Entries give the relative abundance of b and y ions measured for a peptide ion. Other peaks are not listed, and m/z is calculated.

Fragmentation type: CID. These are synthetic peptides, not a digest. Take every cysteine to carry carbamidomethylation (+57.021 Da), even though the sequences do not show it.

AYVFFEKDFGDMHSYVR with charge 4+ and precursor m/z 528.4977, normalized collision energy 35
175.119 ; intensité 3 y(1) / 219.129 ; intensité 2 y(3)++ / 221.119 ; intensité 1 y(5)+++ / 235.108 ; intensité 100 b(2) / 274.187 ; intensité 1 y(2) / 303.141 ; intensité 1 y(7)+++
322.148 ; intensité 1 y(8)+++ / 331.174 ; intensité 4 y(5)++ / 334.176 ; intensité 27 b(3) / 371.171 ; intensité 6 y(9)+++ / 396.695 ; intensité 64 y(6)++ / 409.513 ; intensité 2 y(10)+++
437.251 ; intensité 5 y(3) / 443.229 ; intensité 6 b(7)++ / 454.208 ; intensité 6 y(7)++ / 481.245 ; intensité 6 b(4) / 482.719 ; intensité 32 y(8)++ / 495.226 ; intensité 9 y(12)+++
524.283 ; intensité 3 y(4) / 556.253 ; intensité 28 y(9)++ / 558.913 ; intensité 1 b(14)+++ / 574.277 ; intensité 3 b(9)++ / 602.787 ; intensité 3 b(10)++ / 613.767 ; intensité 29 y(10)++
646.291 ; intensité 2 b(16)+++ / 660.301 ; intensité 20 b(11)++ / 661.342 ; intensité 12 y(5) / 677.814 ; intensité 11 y(11)++ / 725.821 ; intensité 1 b(12)++ / 742.335 ; intensité 5 y(12)++
757.356 ; intensité 4 b(6) / 792.382 ; intensité 1 y(6) / 794.350 ; intensité 1 b(13)++ / 815.870 ; intensité 11 y(13)++ / 837.867 ; intensité 1 b(14)++ / 885.451 ; intensité 1 b(7)
889.404 ; intensité 2 y(14)++ / 907.409 ; intensité 1 y(7) / 919.398 ; intensité 1 b(15)++ / 938.938 ; intensité 1 y(15)++ / 968.932 ; intensité 1 b(16)++ / 1000.477 ; intensité 3 b(8)
1020.470 ; intensité 1 y(16)++ / 1226.526 ; intensité 1 y(10)

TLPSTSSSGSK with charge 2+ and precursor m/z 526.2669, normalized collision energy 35
215.139 ; intensité 9 b(2) / 233.119 ; intensité 1 y(5)++ / 234.145 ; intensité 2 y(2) / 291.166 ; intensité 1 y(3) / 312.192 ; intensité 1 b(3) / 327.159 ; intensité 1 y(7)++
378.198 ; intensité 1 y(4) / 399.224 ; intensité 1 b(4) / 419.201 ; intensité 100 y(9)++ / 465.230 ; intensité 1 y(5) / 475.743 ; intensité 1 y(10)++ / 500.271 ; intensité 1 b(5)
552.262 ; intensité 1 y(6) / 587.304 ; intensité 1 b(6) / 653.310 ; intensité 1 y(7) / 674.336 ; intensité 1 b(7) / 740.342 ; intensité 1 y(8) / 761.368 ; intensité 1 b(8)
818.389 ; intensité 1 b(9) / 837.395 ; intensité 33 y(9) / 905.421 ; intensité 1 b(10)

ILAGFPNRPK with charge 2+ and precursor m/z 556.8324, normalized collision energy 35
227.175 ; intensité 11 b(2) / 244.166 ; intensité 4 y(2) / 298.213 ; intensité 3 b(3) / 306.185 ; intensité 5 y(5)++ / 355.234 ; intensité 3 b(4) / 379.719 ; intensité 4 y(6)++
400.267 ; intensité 3 y(3) / 408.230 ; intensité 10 y(7)++ / 435.253 ; intensité 1 b(8)++ / 443.748 ; intensité 70 y(8)++ / 500.290 ; intensité 21 y(9)++ / 502.302 ; intensité 14 b(5)
514.310 ; intensité 3 y(4) / 599.355 ; intensité 1 b(6) / 611.362 ; intensité 100 y(5) / 758.431 ; intensité 13 y(6) / 815.452 ; intensité 22 y(7) / 869.499 ; intensité 11 b(8)
886.489 ; intensité 50 y(8) / 966.552 ; intensité 1 b(9) / 999.573 ; intensité 1 y(9)

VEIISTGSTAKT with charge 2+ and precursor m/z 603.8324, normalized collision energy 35
229.118 ; intensité 47 b(2) / 248.160 ; intensité 12 y(2) / 319.198 ; intensité 4 y(3) / 333.177 ; intensité 1 y(7)++ / 342.202 ; intensité 63 b(3) / 420.245 ; intensité 8 y(4)
433.235 ; intensité 1 y(9)++ / 455.286 ; intensité 52 b(4) / 489.777 ; intensité 18 y(10)++ / 507.277 ; intensité 9 y(5) / 542.318 ; intensité 18 b(5) / 544.303 ; intensité 43 b(11)++
554.298 ; intensité 2 y(11)++ / 564.299 ; intensité 29 y(6) / 643.366 ; intensité 15 b(6) / 665.346 ; intensité 25 y(7) / 700.388 ; intensité 6 b(7) / 752.378 ; intensité 100 y(8)
787.420 ; intensité 5 b(8) / 865.463 ; intensité 71 y(9) / 888.467 ; intensité 4 b(9) / 959.504 ; intensité 38 b(10) / 978.547 ; intensité 82 y(10) / 1087.599 ; intensité 19 b(11)
1107.589 ; intensité 3 y(11)

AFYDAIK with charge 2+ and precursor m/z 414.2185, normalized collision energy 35
147.113 ; intensité 1 y(1) / 219.113 ; intensité 28 b(2) / 260.197 ; intensité 1 y(2) / 305.166 ; intensité 1 y(5)++ / 331.234 ; intensité 1 y(3) / 378.700 ; intensité 4 y(6)++
382.176 ; intensité 2 b(3) / 446.261 ; intensité 5 y(4) / 497.203 ; intensité 1 b(4) / 568.240 ; intensité 1 b(5) / 609.324 ; intensité 100 y(5) / 681.324 ; intensité 3 b(6)
756.393 ; intensité 4 y(6)

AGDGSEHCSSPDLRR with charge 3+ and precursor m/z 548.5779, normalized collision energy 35
166.114 ; intensité 1 y(2)++ / 175.119 ; intensité 6 y(1) / 222.656 ; intensité 62 y(3)++ / 244.093 ; intensité 5 b(3) / 280.169 ; intensité 1 y(4)++ / 301.114 ; intensité 2 b(4)
328.696 ; intensité 8 y(5)++ / 331.220 ; intensité 1 y(2) / 372.212 ; intensité 4 y(6)++ / 388.146 ; intensité 1 b(5) / 407.643 ; intensité 1 b(8)++ / 415.728 ; intensité 9 y(7)++
444.304 ; intensité 7 y(3) / 451.159 ; intensité 1 b(9)++ / 495.743 ; intensité 21 y(8)++ / 517.189 ; intensité 2 b(6) / 559.331 ; intensité 1 y(4) / 564.272 ; intensité 46 y(9)++
628.794 ; intensité 31 y(10)++ / 654.248 ; intensité 6 b(7) / 656.384 ; intensité 9 y(5) / 657.257 ; intensité 2 b(13)++ / 672.310 ; intensité 31 y(11)++ / 700.820 ; intensité 84 y(12)++
735.307 ; intensité 9 b(14)++ / 743.416 ; intensité 1 y(6) / 758.334 ; intensité 100 y(13)++ / 786.845 ; intensité 43 y(14)++ / 814.278 ; intensité 3 b(8) / 830.448 ; intensité 1 y(7)
901.310 ; intensité 2 b(9) / 988.343 ; intensité 2 b(10) / 990.479 ; intensité 1 y(8) / 1085.395 ; intensité 1 b(11) / 1127.537 ; intensité 1 y(9) / 1200.422 ; intensité 15 b(12)
1256.580 ; intensité 1 y(10) / 1313.506 ; intensité 1 b(13)